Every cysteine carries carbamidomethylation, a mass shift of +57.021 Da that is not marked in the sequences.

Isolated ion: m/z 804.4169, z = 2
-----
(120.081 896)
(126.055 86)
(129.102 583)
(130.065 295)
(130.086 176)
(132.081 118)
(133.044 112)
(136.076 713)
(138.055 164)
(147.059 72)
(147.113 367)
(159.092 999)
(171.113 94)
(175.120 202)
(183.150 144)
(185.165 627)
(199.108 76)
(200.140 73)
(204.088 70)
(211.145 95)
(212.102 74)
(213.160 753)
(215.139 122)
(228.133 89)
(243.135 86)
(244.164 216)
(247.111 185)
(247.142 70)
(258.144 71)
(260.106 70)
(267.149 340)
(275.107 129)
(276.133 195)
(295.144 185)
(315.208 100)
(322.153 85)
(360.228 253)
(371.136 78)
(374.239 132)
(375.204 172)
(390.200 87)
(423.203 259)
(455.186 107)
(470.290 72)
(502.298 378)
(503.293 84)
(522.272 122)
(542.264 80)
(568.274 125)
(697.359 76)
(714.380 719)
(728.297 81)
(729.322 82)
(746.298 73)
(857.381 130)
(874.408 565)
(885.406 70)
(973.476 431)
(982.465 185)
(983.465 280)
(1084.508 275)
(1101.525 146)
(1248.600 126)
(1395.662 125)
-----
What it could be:
#1 IVFFQVCPDGANIK, confident, 99%
Modified residues: only the fixed ones
Formula: C74H114N18O20S
Theoretical neutral mass: 1606.8177 Da
Explained intensity: 62%
Cleavages seen: 9 of 13
Species: Trichuris suis
Order not shown by the fragments: I1-V2, P8-D9, G10-A11, N12-I13
Interpreted peaks:
y1 147.113
y3 374.239
y5 502.298
y7 714.380
y8 874.408
y9 973.476
y10 1101.525
y11 1248.600
y12 1395.662
b2 213.160
b3 360.228
y1-H2O 129.102
y1-NH3 130.086
y8-NH3 857.381
y10-NH3 1084.508
y10-H2O²⁺ 542.264
a2 185.165
int(QV-CO) 200.140
int(QV) 228.133
int(VF) 247.142
int(VC) 260.106
int(FF-CO) 267.149
int(FQ) 276.133
int(FF) 295.144
int(FQV) 375.204
int(FFQ) 423.203
int(PDGAN) 455.186
int(VFFQ) 522.272
int(PDGANI) 568.274
Imm-F 120.081
Imm-C(cam) 133.044

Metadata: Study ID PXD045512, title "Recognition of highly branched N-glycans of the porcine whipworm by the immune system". The sample is from Trichuris suis. Protease: trypsin. Which instrument? Q Exactive.